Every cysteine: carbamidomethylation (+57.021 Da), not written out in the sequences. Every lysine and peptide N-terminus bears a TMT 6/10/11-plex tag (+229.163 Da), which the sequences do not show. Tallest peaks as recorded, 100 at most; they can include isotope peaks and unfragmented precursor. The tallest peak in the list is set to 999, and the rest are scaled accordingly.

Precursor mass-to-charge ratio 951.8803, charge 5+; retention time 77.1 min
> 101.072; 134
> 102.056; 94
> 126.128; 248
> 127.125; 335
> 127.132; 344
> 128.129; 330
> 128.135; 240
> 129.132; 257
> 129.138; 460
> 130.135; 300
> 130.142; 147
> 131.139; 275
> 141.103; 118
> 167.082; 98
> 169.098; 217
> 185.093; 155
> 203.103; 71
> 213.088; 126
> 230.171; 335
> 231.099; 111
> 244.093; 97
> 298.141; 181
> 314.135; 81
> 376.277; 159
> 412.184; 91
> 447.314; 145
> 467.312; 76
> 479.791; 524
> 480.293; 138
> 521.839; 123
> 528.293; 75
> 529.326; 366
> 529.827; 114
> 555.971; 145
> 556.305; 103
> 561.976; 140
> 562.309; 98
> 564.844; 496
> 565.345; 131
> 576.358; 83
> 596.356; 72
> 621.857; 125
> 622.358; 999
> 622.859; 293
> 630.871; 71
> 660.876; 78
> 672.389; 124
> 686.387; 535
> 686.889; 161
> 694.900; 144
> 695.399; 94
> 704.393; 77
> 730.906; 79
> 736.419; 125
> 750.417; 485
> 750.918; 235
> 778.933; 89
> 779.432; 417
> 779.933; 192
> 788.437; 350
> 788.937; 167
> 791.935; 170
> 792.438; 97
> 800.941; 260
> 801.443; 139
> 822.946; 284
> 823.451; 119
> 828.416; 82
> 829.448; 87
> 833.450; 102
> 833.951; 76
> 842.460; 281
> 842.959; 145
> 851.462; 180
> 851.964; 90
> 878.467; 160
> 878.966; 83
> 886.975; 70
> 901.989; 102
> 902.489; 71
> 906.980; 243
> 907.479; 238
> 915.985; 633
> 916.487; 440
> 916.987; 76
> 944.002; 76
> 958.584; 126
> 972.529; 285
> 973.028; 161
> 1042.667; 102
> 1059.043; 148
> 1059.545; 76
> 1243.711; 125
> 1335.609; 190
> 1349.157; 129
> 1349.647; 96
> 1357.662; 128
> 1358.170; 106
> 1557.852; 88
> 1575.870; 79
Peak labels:
mz,ion
376.277,y1
447.314,y2
576.358,y3
467.312,y4^2
596.356,y6^2
660.876,y7^2
704.393,y8^2
1575.870,y10
788.437,y10^2
479.791,b5^2
529.326,b6^2
564.844,b7^2
1243.711,b8
622.358,b8^2
686.387,b9^2
750.417,b10^2
800.941,b11^2
851.462,b12^2
915.985,b13^2
972.529,b14^2
730.906,y9-18^2
1557.852,y10-18
779.432,y10-18^2
822.946,y11-98^2
886.975,y12-98^2
944.002,y13-98^2
1059.043,y15-98^2
1357.662,y21-98^2
791.935,b11-18^2
842.460,b12-18^2
906.980,b13-18^2
141.103,int. PA-28
169.098,int. PA
185.093,int. TT-18
203.103,int. TT
213.088,int. TE-18
231.099,int. TE
244.093,int. DQ
298.141,int. PAE
412.184,int. PAEN
672.389,int. KQAD
101.072,immonium Q
102.056,immonium E
230.171,tag ion
126.128,reporter ion
127.125,reporter ion
127.132,reporter ion
128.129,reporter ion
128.135,reporter ion
129.132,reporter ion
129.138,reporter ion
130.135,reporter ion
130.142,reporter ion
131.139,reporter ion
480.293,b5^2+i
529.827,b6^2+i
565.345,b7^2+i
622.859,b8^2+i
686.889,b9^2+i
750.918,b10^2+i
779.933,y10-18^2+i
788.937,y10^2+i
792.438,b11-18^2+i
801.443,b11^2+i
823.451,y11-98^2+i
842.959,b12-18^2+i
851.964,b12^2+i
907.479,b13-18^2+i
916.487,b13^2+i
916.987,b13^2+2i
973.028,b14^2+i
1059.545,y15-98^2+i
1358.170,y21-98^2+i
Potential peptides: {"GKQADVADQQTTELPAENGETENQS[+79.9663]PASEEEKEAK": "95%"}
Chemical formula: C184[13C]16H325N48[15N]4O78P
Precursor mass error: +9.1 ppm
Intensity explained: 85%
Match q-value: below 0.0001
Protein's organism: Mus musculus
Neutral mass: 4754.365 Da
Order not fixed by the main ion series: G1-D5, P15-S25, P26-A27

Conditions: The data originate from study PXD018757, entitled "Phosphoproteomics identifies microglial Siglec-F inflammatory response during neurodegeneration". The sample was sourced from Mus musculus. Experimental condition: method: TMT labelled, phosphopeptide enrichment, LC-MS/MS. The sample was digested using trypsin. Precursor fragmentation: HCD.